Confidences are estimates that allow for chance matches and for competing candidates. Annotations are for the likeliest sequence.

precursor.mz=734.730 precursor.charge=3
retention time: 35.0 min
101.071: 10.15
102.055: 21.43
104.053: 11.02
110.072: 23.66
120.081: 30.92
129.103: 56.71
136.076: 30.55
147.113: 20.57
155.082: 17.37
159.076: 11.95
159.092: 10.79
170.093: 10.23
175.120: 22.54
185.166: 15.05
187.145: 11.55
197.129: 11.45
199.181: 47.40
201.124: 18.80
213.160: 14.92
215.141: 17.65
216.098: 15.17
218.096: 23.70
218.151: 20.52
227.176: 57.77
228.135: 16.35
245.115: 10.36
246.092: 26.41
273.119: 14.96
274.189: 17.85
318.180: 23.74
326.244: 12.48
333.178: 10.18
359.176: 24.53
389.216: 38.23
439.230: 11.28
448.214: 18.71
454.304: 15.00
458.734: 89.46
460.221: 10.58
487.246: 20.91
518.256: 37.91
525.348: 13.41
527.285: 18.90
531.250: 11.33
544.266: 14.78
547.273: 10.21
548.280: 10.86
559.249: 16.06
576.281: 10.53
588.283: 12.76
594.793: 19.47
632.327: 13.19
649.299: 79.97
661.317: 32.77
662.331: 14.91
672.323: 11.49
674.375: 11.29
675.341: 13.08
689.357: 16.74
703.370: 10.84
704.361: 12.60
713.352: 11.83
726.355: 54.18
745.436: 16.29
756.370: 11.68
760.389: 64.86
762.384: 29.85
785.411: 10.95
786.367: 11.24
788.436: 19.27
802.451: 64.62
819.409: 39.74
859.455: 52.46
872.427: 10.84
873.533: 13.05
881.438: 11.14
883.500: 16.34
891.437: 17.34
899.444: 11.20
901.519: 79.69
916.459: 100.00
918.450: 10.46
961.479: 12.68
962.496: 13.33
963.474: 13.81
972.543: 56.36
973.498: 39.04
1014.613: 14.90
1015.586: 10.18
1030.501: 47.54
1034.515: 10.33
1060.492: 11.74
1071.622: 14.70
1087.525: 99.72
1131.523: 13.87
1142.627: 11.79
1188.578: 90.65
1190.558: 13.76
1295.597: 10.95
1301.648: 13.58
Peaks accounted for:
| m/z | ion |
|---|---|
| 101.071 | Q immonium |
| 102.055 | E immonium |
| 104.053 | M immonium |
| 129.103 | y1-H2O |
| 136.076 | Y immonium |
| 147.113 | y1 |
| 155.082 | internal GP |
| 159.076 | internal TG |
| 185.166 | internal LV-CO |
| 187.145 | internal IT-CO |
| 197.129 | internal IT-H2O |
| 199.181 | a2 |
| 213.160 | internal LV |
| 215.141 | internal IT |
| 216.098 | internal TGG |
| 227.176 | b2 |
| 228.135 | internal VQ |
| 273.119 | internal TGGG |
| 318.180 | y3 |
| 326.244 | b3 |
| 389.216 | y4 |
| 454.304 | b4 |
| 458.734 | y9^2+ |
| 487.246 | y10^2+ |
| 518.256 | y5 |
| 525.348 | b5 |
| 544.266 | y12^2+ |
| 594.793 | y13^2+ |
| 649.299 | y6 |
| 745.436 | b7 |
| 762.384 | y7 |
| 802.451 | b8 |
| 819.409 | y8 |
| 883.500 | b9-H2O |
| 901.519 | b9 |
| 916.459 | y9 |
| 1014.613 | b10 |
| 1030.501 | y11 |
| 1087.525 | y12 |
| 1188.578 | y13 |
| 1301.648 | y14 |
Putative peptide: LLVQAGYGVITGGGPGLMEAGNK, 0.99
Mods: none
Elemental formula: C97H160N26O30S
Share of listed intensity explained: 57%
Bond coverage: 19 of 22
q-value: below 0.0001
Protein's organism: Nitratidesulfovibrio vulgaris
Measured neutral mass: 2201.168 Da
Stretches of unproven order: G6-Y7, G21-N22

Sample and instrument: The study covers Nitratidesulfovibrio vulgaris str. Hildenborough and Methanococcus maripaludis S2. Sample conditions: material: whole cells; medium: CCMA medium, anaerobic, 37 °C; time: stationary phase. The protein sample was treated with trypsin for digestion. Spectra were acquired by HCD fragmentation; the instrument was Orbitrap Exploris 480.